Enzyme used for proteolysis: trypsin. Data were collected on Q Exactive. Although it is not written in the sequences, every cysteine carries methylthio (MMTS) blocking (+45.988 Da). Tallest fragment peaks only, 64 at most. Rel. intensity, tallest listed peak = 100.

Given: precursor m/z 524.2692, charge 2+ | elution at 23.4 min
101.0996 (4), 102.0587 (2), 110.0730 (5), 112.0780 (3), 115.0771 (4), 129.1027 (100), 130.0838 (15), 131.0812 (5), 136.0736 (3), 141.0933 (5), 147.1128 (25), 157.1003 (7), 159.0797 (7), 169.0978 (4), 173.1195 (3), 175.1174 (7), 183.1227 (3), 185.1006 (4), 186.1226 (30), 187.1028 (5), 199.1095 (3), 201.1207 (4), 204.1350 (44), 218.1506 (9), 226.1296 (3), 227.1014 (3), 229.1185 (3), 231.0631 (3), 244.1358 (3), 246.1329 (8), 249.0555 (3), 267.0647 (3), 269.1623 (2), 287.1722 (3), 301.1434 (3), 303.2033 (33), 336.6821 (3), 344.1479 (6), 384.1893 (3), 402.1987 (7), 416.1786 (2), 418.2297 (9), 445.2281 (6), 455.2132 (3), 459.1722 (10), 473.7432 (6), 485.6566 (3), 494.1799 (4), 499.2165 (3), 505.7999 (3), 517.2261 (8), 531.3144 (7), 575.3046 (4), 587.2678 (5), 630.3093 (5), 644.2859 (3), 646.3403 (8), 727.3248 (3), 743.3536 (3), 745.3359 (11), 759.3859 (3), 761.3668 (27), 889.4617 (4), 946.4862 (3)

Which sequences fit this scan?
TGKDDIDVGK (0.99)

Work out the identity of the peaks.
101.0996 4 unknown
102.0587 2 unknown
110.0730 5 unknown
112.0780 3 unknown
115.0771 4 unknown
129.1027 100 y(1)-H2O
130.0838 15 y(1)-NH3
131.0812 5 a(2)
136.0736 3 unknown
141.0933 5 unknown
147.1128 25 y(1)
157.1003 7 unknown
159.0797 7 unknown
169.0978 4 unknown
173.1195 3 unknown
175.1174 7 unknown
183.1227 3 unknown
185.1006 4 unknown
186.1226 30 y(2)-H2O
187.1028 5 unknown
199.1095 3 unknown
201.1207 4 unknown
204.1350 44 y(2)
218.1506 9 unknown
226.1296 3 unknown
227.1014 3 unknown
229.1185 3 int. DI
231.0631 3 int. DD
244.1358 3 unknown
246.1329 8 unknown
249.0555 3 unknown
267.0647 3 unknown
269.1623 2 b(3)-H2O
287.1722 3 b(3)
301.1434 3 unknown
303.2033 33 y(3)
336.6821 3 unknown
344.1479 6 int. DDI
384.1893 3 b(4)-H2O
402.1987 7 b(4)
416.1786 2 int. GKDD
418.2297 9 y(4)
445.2281 6 unknown
455.2132 3 unknown
459.1722 10 int. DDID
473.7432 6 y(9)^2
485.6566 3 unknown
494.1799 4 unknown
499.2165 3 b(5)-H2O
505.7999 3 unknown
517.2261 8 b(5)
531.3144 7 y(5)
575.3046 4 unknown
587.2678 5 unknown
630.3093 5 b(6)
644.2859 3 unknown
646.3403 8 y(6)
727.3248 3 b(7)-H2O
743.3536 3 y(7)-H2O
745.3359 11 b(7)
759.3859 3 unknown
761.3668 27 y(7)
889.4617 4 y(8)
946.4862 3 y(9)